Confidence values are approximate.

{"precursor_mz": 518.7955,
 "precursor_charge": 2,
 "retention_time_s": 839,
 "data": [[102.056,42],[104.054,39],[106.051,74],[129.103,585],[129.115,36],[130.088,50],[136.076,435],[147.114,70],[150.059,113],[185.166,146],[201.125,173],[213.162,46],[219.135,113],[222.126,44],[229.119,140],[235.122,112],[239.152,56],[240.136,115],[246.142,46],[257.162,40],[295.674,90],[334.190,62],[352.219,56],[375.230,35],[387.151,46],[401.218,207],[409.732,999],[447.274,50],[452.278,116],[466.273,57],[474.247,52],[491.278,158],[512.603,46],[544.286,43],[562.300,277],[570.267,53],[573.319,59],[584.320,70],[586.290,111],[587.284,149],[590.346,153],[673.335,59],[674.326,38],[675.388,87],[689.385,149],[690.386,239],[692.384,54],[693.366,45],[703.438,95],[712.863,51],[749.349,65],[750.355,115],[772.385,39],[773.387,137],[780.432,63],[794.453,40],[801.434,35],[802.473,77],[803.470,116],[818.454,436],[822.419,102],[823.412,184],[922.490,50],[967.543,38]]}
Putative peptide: KQPHVIDIS (secure, 99%)
Modifications: none; Chemical formula: C46H77N13O14; Theoretical neutral mass: 1035.5713 Da; Mass error: +5.0 ppm; Explained intensity: 52%; Bonds covered: 6 of 8; Protein match: NADH-quinone oxidoreductase subunit F (SAMN02745219_03254, A0A1M6LVU7); Location: 622-630; Measured neutral mass: 1035.576 Da; Peptide ends: one end was not made by the enzyme; Stretches of unproven order: K1-Q2, P3-H4
Assigned peaks: 106.051 is y1; 185.166 is internal VI-CO; 201.125 is y2-H2O; 213.162 is internal VI; 219.135 is y2; 229.119 is internal ID; 235.122 is internal PH; 239.152 is b2-H2O; 240.136 is b2-NH3; 246.142 is b4^2; 257.162 is b2; 295.674 is b5^2; 334.190 is internal PHV; 352.219 is b6^2; 401.218 is b7-NH3^2; 409.732 is b7^2; 447.274 is internal PHVI; 466.273 is b8^2; 474.247 is b4-NH3; 491.278 is b4; 562.300 is internal PHVID; 573.319 is b5-NH3; 590.346 is b5; 675.388 is internal PHVIDI; 703.438 is b6; 780.432 is y7; 801.434 is b7-NH3; 818.454 is b7

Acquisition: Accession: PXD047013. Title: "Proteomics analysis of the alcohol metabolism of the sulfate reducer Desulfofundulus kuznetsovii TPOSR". The analysed material came from Desulfofundulus sp. TPOSR. Sample details: strain: TPOSR (DSM 110707); genome: GCF_011393055.1; material: cells; time: mid-exponential phase. Proteolytic enzyme: trypsin. For these measurements the instrument was Orbitrap Exploris 480 and fragmentation was done by HCD.